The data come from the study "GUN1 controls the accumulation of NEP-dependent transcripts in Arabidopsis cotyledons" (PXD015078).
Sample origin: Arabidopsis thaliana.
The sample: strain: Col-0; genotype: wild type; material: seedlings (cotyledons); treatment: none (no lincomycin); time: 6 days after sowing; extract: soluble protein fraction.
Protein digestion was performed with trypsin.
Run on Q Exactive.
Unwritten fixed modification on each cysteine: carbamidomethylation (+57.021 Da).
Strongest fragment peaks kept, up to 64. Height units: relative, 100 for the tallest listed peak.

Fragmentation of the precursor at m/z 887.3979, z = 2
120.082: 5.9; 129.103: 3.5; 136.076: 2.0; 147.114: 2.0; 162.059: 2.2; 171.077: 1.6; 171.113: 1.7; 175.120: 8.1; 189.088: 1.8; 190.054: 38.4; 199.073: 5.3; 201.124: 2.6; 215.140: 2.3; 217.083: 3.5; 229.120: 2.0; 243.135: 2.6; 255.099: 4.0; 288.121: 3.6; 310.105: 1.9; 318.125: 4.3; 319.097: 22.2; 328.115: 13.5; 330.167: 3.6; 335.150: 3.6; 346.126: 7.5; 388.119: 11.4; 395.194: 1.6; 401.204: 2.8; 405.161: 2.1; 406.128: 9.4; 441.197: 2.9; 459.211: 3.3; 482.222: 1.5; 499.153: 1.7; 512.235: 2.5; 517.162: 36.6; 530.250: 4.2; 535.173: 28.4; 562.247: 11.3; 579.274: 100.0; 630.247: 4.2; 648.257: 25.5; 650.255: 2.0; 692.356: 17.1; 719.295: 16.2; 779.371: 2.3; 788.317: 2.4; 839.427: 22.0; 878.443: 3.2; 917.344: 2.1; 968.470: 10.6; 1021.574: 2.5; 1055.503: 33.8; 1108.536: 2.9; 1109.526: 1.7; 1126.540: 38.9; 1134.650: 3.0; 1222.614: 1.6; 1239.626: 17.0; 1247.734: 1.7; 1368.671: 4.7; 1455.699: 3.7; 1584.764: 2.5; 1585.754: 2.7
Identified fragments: imm. F 120.082, a1 162.059, y1 175.120, internal ES-CO 189.088, b1 190.054, internal ES-H2O 199.073, internal EI-CO 215.140, internal ES 217.083, internal EI 243.135, b2-CH4SO 255.099, internal ASE 288.121, y2-NH3 318.125, b2 319.097, internal ESE-H2O 328.115, internal SEI 330.167, y2 335.150, internal ESE 346.126, b3-H2O 388.119, internal SEIA 401.204, internal PFC 405.161, b3 406.128, internal ESEI 459.211, y3 482.222, b4-H2O 517.162, b4 535.173, y4-NH3 562.247, y4 579.274, b5-H2O 630.247, b5 648.257, y5 692.356, b6 719.295, b7-H2O 788.317, y6 839.427, y7 968.470, y8 1055.503, y9-H2O 1108.536, y9 1126.540, y10 1239.626, y11 1368.671, y12 1455.699
Best hit: [+42.0106]-M[+15.9949]ESEIASEFLPFCR
Probability: 0.99
Other contenders: nothing close
PTMs: acetylation on the N-terminus and oxidation on M1
Formula: C77H116N18O26S2
Theoretical neutral mass: 1772.7750 Da
Explained intensity: 91%
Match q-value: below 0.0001
Measured neutral mass: 1772.781 Da